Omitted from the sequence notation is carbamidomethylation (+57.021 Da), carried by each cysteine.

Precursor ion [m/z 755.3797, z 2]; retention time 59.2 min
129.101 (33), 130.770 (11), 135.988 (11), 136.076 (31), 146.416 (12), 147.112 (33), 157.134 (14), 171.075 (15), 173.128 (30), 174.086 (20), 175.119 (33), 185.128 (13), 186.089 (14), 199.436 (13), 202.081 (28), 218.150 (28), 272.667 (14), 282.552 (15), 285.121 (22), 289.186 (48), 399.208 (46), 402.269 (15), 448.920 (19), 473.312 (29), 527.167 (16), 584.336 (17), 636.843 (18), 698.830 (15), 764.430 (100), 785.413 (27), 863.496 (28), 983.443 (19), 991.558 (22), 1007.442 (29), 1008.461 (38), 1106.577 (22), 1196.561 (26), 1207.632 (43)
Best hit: NSTTDQVYQAIAAK
Match confidence: 0.99
Could also be: -
Precursor error: -1.5 ppm
Cleavages seen: 11 of 13
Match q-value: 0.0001
From protein: Sorting nexin-27 (SNX27, Q96L92)
Residues: 294-307
Precursor neutral mass: 1508.745 Da
Residues whose order the peaks leave open: N1-S2, Y8-Q9
Peaks accounted for: 764.430 = y7; 289.186 = y3; 1207.632 = y11; 147.112 = y1; 129.101 = y1-H2O; 136.076 = imm Y; 473.312 = y5; 218.150 = y2; 863.496 = y8; 202.081 = b2; 991.558 = y9; 1106.577 = y10; 285.121 = b3-H2O; 174.086 = a2; 584.336 = y6-NH3; 402.269 = y4; 157.134 = int AI-CO; 185.128 = int AI

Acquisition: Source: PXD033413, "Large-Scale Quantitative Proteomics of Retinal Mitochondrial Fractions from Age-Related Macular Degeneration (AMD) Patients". The analysed material came from Homo sapiens. The sample: material: retinal pigment epithelium, organelle-enriched fraction; clinical group: early AMD (Minnesota Grading System stage 2). The digesting enzyme was trypsin. Tandem mass spectra were obtained on Orbitrap Fusion Lumos.